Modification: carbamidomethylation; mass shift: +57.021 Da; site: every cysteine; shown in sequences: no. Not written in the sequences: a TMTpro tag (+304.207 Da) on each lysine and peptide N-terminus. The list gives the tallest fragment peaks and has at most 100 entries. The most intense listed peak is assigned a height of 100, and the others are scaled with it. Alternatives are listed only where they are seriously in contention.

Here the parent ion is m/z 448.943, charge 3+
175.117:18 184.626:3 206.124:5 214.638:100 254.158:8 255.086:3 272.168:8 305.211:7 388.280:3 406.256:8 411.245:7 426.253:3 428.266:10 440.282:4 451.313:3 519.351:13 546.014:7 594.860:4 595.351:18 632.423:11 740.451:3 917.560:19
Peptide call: TLLVADPRR
Est. probability: 0.95
Modifications: only the fixed ones
Chemical formula: C53[13C]7H106N16[15N]2O16
Theoretical neutral mass: 1343.8210 Da
Explained intensity: 78%
Bond coverage: 5 of 8
Measured neutral mass: 1343.807 Da
Order taken from the database: V4-D6, P7-R8
Fragment annotation: y1 (175.117) | y3-NH3++ (206.124) | y3++ (214.638) | int PR (254.158) | tag ion (305.211) | b1 (406.256) | y3-NH3 (411.245) | y3 (428.266) | b2 (519.351) | b3 (632.423) | b6 (917.560)

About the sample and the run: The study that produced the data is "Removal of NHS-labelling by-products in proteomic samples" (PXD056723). Species listed for the study: Homo sapiens and Bos taurus. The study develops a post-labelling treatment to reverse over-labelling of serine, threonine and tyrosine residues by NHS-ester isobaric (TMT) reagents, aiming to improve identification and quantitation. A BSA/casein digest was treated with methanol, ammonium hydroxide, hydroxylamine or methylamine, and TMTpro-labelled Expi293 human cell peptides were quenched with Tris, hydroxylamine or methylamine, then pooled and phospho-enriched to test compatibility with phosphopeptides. Sample details: strain: Expi293; material: cell line tryptic peptides; treatment: Tris quench. The protease used was trypsin. MS2 spectra: HCD, acquired on Orbitrap Ascend.